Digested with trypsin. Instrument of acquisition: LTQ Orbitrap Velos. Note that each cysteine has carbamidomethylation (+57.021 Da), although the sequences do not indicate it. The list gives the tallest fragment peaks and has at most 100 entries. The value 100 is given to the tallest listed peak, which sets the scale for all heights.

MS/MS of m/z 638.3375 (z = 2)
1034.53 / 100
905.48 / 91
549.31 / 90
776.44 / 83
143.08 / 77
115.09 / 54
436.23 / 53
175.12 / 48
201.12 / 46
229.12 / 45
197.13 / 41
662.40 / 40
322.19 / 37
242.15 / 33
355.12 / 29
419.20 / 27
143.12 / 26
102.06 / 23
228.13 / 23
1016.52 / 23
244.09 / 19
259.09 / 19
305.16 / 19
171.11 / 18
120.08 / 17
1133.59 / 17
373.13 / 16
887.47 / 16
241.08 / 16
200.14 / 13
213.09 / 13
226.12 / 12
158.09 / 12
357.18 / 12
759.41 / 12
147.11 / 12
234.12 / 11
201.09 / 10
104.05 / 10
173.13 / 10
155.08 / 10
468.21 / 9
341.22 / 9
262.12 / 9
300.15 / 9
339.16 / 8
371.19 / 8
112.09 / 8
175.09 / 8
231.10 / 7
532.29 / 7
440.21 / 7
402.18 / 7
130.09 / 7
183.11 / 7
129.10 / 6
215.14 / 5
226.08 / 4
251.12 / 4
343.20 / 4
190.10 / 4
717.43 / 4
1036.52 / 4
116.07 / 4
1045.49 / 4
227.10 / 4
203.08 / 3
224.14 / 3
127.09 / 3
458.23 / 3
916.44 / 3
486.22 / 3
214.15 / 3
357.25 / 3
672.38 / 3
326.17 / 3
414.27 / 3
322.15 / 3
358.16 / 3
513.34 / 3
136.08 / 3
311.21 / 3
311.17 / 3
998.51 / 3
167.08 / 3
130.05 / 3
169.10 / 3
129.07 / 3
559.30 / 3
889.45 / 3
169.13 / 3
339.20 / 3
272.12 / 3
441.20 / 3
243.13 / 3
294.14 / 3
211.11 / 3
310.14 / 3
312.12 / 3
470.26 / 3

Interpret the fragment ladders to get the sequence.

Converting the precursor at m/z 638.3375 (2+) to neutral mass gives 1274.660 Da.

Beginning at water plus a proton (19.018), read the y ions from the C-terminus:
y1 175.12: +156.10 = R
y2 322.19: +147.07 = F
y3 436.23: +114.04 = N
y4 549.31: +113.08 = L/I
y5 662.40: +113.09 = L/I
y6 776.44: +114.04 = N
y7 905.48: +129.04 = E
y8 1034.53: +129.05 = E
y9 1133.59: +99.06 = V
The last y ion falls 142.08 short of MH+, which corresponds to a mass that would fit A + A

Start at 1.007 (a proton) and follow the b series from the N-terminus:
b2 143.08: +142.07 = a mass that would fit A + A
b3 242.15: +99.07 = V
b4 371.19: +129.04 = E

From these steps alone: [gap 142.07]VEENLLNFR. L stands for leucine or isoleucine, which have the same mass.

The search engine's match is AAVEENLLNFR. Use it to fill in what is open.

AA weighs 142.074, for the gap of 142.07.
Peptide mass: 1274.662 Da (calculated).

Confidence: 0.99
What each peak is:
102.06: imm E
112.09: imm R-NH3
115.09: a2
120.08: imm F
143.08: b2
143.12: internal AV-CO
158.09: y1-NH3
171.11: internal AV
175.12: y1
200.14: internal NL-CO
201.12: internal VE-CO
211.11: internal VE-H2O
214.15: a3
224.14: b3-H2O
226.08: internal EN-H2O
228.13: internal NL
229.12: internal VE
231.10: internal EE-CO
234.12: internal NF-CO
241.08: internal EE-H2O
242.15: b3
244.09: internal EN
259.09: internal EE
262.12: internal NF
300.15: internal AVE
305.16: y2-NH3
322.19: y2
339.16: internal ENL-H2O
341.22: internal NLL
343.20: a4
355.12: internal EEN-H2O
357.18: internal ENL
358.16: internal VEE
371.19: b4
373.13: internal EEN
419.20: y3-NH3
436.23: y3
470.26: internal ENLL
486.22: internal EENL
532.29: y4-NH3
549.31: y4
662.40: y5
759.41: y6-NH3
776.44: y6
887.47: y7-H2O
905.48: y7
1016.52: y8-H2O
1034.53: y8
1133.59: y9